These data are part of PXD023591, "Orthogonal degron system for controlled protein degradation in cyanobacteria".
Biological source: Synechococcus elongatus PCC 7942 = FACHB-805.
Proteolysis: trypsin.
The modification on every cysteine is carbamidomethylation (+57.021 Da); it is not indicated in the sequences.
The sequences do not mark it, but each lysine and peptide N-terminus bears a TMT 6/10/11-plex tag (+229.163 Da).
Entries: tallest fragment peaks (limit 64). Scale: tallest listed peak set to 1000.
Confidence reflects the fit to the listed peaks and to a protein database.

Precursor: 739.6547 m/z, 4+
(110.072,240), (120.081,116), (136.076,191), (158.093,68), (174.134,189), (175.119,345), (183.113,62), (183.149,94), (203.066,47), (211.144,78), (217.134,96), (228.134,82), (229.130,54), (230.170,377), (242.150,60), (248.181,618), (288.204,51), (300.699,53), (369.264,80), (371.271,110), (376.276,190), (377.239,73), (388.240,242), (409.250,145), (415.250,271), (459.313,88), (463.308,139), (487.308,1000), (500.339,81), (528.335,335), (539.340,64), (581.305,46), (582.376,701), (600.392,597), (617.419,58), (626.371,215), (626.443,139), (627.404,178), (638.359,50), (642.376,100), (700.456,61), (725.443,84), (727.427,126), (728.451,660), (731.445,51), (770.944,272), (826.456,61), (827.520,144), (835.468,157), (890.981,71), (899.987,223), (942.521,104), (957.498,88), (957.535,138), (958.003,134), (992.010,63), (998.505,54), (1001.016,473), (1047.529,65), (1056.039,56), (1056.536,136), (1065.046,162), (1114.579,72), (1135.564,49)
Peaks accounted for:
y1 175.119
y7 731.445
y9 957.535
y12++ 642.376
y14++ 727.427
y15++ 770.944
y16++ 835.468
y17++ 899.987
y18++ 957.498
y19++ 1001.016
y20++ 1065.046
y21++ 1114.579
b2 388.240
b3 487.308
b4 600.392
b5 728.451
b6 827.520
y1-NH3 158.093
y2-NH3 229.130
y16-H2O++ 826.456
y17-H2O++ 890.981
y19-H2O++ 992.010
y20-H2O++ 1056.039
y20-NH3++ 1056.536
b4-H2O 582.376
a3 459.313
a5 700.456
SD internal 203.066
QV internal 228.134
IQ internal 242.150
tag ion 230.170
y18++ isotope 958.003
Top hit: SAVIQVQSDEESGLGLRPELTASIAR
How sure: 99%
Modifications: only the fixed ones
Mass error: +0.7 ppm
Intensity explained: 62%
Source protein: ATP phosphoribosyltransferase regulatory subunit (hisZ, Q55267)
Protein's organism: Synechococcus elongatus
Neutral mass: 2954.590 Da